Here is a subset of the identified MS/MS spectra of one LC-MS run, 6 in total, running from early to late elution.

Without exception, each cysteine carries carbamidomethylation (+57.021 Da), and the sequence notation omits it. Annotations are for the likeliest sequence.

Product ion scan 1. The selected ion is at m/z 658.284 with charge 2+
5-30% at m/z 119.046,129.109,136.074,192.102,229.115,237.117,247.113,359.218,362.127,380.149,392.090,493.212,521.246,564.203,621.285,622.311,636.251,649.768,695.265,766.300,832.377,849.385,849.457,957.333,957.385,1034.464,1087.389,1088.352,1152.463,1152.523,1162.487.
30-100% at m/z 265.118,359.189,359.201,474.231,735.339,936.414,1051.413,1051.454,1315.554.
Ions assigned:
  359.201 y3+ +PSR
  474.231 y4+ +D
  735.339 y6+ +NF
  849.385 y7+ +N
  936.414 y8+ +S
  1051.454 y9+ +D
  265.118 b2+ +YT
  380.149 b3+ +D
  695.265 b6+ +SNN
  564.203 b5-NH3+
  649.768 parent-NH3++
  1315.554 parent+
  136.074 imm(Y)
Proposed peptides:
1. YTDSNNFDPSR (prob. 0.99)

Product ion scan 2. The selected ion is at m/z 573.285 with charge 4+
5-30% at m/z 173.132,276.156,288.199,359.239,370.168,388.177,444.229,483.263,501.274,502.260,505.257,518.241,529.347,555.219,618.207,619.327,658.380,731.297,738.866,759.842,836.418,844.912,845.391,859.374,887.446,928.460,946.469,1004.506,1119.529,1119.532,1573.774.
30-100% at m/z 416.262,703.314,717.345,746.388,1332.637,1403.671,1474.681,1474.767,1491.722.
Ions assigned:
  276.156 y2+ +EK
  1004.506 y8+
  1119.529 y9+ +D
  1332.637 y11+ +NV
  1403.671 y12+ +A
  1573.774 y14+ +VA
  844.912 y15++ +D
  388.177 b4+
  501.274 b5+ +L
  717.345 b7+ +TD
  887.446 b9+ +VA
  370.168 b4-H2O+
  483.263 b5-H2O+
Proposed peptides:
1. TTANLTDVAANVDERNETVEK (prob. 0.90)

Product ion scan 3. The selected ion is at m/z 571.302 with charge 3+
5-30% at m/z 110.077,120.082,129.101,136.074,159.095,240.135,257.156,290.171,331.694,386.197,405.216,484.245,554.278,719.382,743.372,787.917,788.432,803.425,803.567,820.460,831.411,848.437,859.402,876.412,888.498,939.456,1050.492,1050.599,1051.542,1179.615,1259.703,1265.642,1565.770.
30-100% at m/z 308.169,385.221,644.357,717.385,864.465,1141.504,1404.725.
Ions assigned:
  717.385 y6+
  864.465 y7+ +F
  1404.725 y11+
  787.917 y13++ +GI
  308.169 b3+ +HGI
  848.437 b7+
  1565.770 b13+
  129.101 y1-H2O+
  385.221 y3-H2O+
  386.197 y3-NH3+
  644.357 b6-H2O+
  831.411 b7-NH3+
  120.082 imm(F)
Proposed peptides:
1. HGIPKEWFSNLQQK (prob. 0.90)

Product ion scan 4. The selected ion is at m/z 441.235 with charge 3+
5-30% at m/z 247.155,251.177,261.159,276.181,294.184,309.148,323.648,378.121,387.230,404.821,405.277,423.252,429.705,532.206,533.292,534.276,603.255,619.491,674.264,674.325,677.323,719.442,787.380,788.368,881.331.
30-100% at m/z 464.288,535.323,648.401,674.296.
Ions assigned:
  294.184 y2+ +FK
  464.288 y4+ +GL
  535.323 y5+ +A
  648.401 y6+ +I
  719.442 y7+ +A
  603.255 b6+
  674.296 b7+ +A
  787.380 b8+ +I
  429.705 b9++ +A
  387.230 y8-NH3++
  261.159 int LF
Proposed peptides:
1. DKCGAAAIAGLFK (prob. 0.90)

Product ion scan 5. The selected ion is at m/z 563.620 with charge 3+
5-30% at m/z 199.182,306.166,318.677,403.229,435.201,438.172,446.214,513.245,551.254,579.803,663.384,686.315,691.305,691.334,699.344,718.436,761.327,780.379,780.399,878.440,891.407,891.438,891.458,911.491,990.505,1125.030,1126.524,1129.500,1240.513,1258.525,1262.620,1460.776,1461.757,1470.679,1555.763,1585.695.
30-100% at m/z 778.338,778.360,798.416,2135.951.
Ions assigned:
  435.201 y3+ +EMR
  778.360 y6+ +SQQ
  891.438 y7+ +I
  446.214 y7++
  990.505 y8+ +V
  579.803 y10++ +PA
  699.344 b7+
  798.416 b8+ +V
  911.491 b9+ +I
  761.327 y6-NH3+
  513.245 b5-H2O+
  780.399 b8-H2O+
Proposed peptides:
1. LGSWSPAVISQQEMR (prob. 0.90)

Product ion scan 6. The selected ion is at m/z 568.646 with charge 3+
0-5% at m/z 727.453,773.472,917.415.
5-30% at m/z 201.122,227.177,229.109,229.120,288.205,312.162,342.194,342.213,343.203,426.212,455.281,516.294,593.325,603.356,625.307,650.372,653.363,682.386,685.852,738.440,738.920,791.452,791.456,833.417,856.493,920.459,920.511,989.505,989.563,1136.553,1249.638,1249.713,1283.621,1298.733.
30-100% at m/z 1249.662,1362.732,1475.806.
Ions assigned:
  288.205 y2+ +LR
  791.452 y6+
  1249.638 y10+
  1362.732 y11+ +I
  1475.806 y12+ +I
  229.120 b2+ +DL
  455.281 b4+ +II
  856.493 y7-CH4SO+
  1298.733 y11-CH4SO+
  653.363 b6-H2O+
  201.122 a2+
  227.177 int LI
Proposed peptides:
1. DLIISEIEVM[+15.9949]KELR (prob. 0.90)

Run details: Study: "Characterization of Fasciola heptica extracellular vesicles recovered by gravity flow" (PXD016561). The sample analysed here came from Fasciola hepatica. Cleavage enzyme: trypsin.